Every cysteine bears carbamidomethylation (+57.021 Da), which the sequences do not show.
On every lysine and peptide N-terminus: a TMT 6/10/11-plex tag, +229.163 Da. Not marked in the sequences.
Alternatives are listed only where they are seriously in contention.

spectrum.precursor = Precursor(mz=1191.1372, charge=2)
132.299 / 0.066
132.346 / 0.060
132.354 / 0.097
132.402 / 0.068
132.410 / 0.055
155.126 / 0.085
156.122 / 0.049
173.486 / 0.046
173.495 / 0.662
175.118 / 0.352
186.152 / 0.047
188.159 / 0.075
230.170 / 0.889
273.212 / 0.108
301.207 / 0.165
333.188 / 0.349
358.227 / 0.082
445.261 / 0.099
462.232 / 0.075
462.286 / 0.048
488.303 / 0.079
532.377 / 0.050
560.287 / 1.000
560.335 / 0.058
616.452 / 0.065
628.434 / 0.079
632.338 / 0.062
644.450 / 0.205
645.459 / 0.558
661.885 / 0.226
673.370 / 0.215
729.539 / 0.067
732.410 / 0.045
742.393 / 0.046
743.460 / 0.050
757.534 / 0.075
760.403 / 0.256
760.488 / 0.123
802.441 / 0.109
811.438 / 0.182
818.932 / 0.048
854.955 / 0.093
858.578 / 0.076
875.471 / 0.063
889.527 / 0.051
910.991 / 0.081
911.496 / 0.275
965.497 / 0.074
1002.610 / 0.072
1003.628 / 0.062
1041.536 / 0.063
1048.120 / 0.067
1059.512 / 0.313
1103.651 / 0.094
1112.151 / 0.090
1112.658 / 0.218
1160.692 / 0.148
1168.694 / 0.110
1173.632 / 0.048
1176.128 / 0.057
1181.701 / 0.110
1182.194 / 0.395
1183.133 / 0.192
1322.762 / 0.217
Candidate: AGSDISPSDKYGLAVEGTR
Estimated confidence: 0.99
Modified residues: only the fixed ones | Share of listed intensity explained: 54% | Bonds covered: 15 of 18 | Precursor neutral mass: 2380.260 Da | Residues the ladder does not order: P7-D9, G17-T18
Ions assigned:
175.12: y1
230.17: intact tag
273.21: a1
301.21: b1
333.19: y3
358.23: b2
445.26: b3
462.23: y4
560.29: b4
632.34: y6
661.89: y10++
673.37: b5
732.41: a6
742.39: b6-H2O
760.40: b6
802.44: y8
811.44: y13++
818.93: b12++
854.96: y14++
875.47: b13++
910.99: b14++
911.50: y15++
965.50: y9
1059.51: b9
1322.76: y10
Probably co-isolated: GKLTYTQQLEDLKR (2+), giving y2 532.38, b2 644.45, y3 645.46, b3 757.53, y4 760.49, b4 858.58, y5 889.53, y6 1002.61

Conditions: The specimen is from Sus scrofa domesticus. Experimental condition: strain: Large White; material: myocardial tissue. Peptides were produced with trypsin as the protease. Fragment spectra were generated by HCD and measured on Orbitrap Fusion.